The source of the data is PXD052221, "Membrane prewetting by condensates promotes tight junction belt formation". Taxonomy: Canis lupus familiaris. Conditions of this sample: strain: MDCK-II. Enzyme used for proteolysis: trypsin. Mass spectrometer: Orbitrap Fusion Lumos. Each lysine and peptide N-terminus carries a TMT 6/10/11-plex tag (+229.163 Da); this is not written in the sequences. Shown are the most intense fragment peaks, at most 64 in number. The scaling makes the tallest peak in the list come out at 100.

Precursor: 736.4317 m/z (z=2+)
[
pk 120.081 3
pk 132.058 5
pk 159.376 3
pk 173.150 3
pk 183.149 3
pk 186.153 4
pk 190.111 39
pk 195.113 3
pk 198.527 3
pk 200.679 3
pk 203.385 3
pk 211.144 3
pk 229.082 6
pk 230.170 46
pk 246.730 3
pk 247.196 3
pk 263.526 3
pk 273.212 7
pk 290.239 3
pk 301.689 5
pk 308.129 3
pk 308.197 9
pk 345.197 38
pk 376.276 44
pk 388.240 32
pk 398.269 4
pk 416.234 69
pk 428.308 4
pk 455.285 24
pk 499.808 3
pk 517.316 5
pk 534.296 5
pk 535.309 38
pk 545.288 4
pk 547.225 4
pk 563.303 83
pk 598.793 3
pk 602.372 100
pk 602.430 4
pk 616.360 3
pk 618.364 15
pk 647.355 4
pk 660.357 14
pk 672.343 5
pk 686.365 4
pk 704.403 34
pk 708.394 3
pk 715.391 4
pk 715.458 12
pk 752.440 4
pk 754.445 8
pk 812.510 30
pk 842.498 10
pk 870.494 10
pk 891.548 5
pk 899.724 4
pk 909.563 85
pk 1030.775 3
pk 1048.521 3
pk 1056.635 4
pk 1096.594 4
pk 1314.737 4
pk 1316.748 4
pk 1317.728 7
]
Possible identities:
1) DAFPPLPEK: 99%
PTMs: only the fixed ones | Molecular formula: C64[13C]8H112N12[15N]2O18 | Cleavages seen: 7 of 8 | Protein match: Vigilin (HDLBP, A0A8C0PXU6)
Peak identities: y1 (376.276), y3 (602.372), y4 (715.458), y5 (812.510), y6 (909.563), y6^2 (455.285), y7 (1056.635), b1 (345.197), b2 (416.234), b3 (563.303), b4 (660.357), b6 (870.494), b8 (1096.594), y6-18 (891.548), b3-18 (545.288), a2 (388.240), a3 (535.309), a6 (842.498), int(PL-28) (183.149), int(PP) (195.113), int(PL) (211.144), int(PPL) (308.197), int(PPLPE) (534.296), Imm-F (120.081), tag ion (230.170)